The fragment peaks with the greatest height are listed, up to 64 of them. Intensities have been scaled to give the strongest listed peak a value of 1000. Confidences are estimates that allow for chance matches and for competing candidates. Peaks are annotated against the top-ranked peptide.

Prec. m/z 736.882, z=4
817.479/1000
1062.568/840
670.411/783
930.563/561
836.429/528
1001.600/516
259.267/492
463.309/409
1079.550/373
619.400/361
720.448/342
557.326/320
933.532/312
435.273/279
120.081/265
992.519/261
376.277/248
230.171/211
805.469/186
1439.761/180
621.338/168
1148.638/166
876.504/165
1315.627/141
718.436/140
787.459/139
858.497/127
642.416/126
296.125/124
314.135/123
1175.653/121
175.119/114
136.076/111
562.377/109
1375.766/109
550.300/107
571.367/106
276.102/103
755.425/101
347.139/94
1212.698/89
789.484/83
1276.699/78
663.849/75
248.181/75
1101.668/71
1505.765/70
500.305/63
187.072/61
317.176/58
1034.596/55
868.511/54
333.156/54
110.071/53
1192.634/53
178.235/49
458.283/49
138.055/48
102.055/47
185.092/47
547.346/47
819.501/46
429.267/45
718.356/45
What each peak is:
- y1, 175.12
- y3, 435.27
- y4, 550.30
- y5, 621.34
- y7, 836.43
- y9, 992.52
- y10, 1079.55
- y11, 1192.63
- y14, 1505.77
- b2, 429.27
- b3, 500.31
- b4, 557.33
- b5, 670.41
- b6, 817.48
- b7, 930.56
- b8, 1001.60
- b9, 1148.64
- b10, 1276.70
- b11, 1439.76
- y6-NH3, 718.36
- b10-CH4SO, 1212.70
- b11-CH4SO, 1375.77
- a5, 642.42
- a6, 789.48
- int. PS, 185.09
- int. AD, 187.07
- int. M(+15.99)Q, 276.10
- int. PSE-H2O, 296.13
- int. PSE, 314.14
- int. AM(+15.99)Q, 347.14
- E immonium, 102.06
- F immonium, 120.08
- Y immonium, 136.08
- whole tag, 230.17
Candidates:
1. (+229.16)-AQAGLFLAM(+15.99)QYPSEISGVTNADFLR | very high, 99%
Elemental formula: C129[13C]4H207N32[15N]O40S
Monoisotopic mass: 2943.5003 Da
Cleavages seen: 18 of 24
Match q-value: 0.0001
Protein's organism: Bacillus subtilis
Neutral mass: 2943.499 Da
Order taken from the database: A1-Q2, P12-E14, G17-V18, T19-N20, F23-L24

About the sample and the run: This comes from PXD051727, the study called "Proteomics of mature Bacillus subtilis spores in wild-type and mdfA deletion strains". The sample comes from Bacillus subtilis PY79. The sample: strain: PY79; material: mature spores; extract: high pH reversed-phase peptide fraction; fraction: 5. Digested with trypsin. Acquired on Orbitrap Fusion.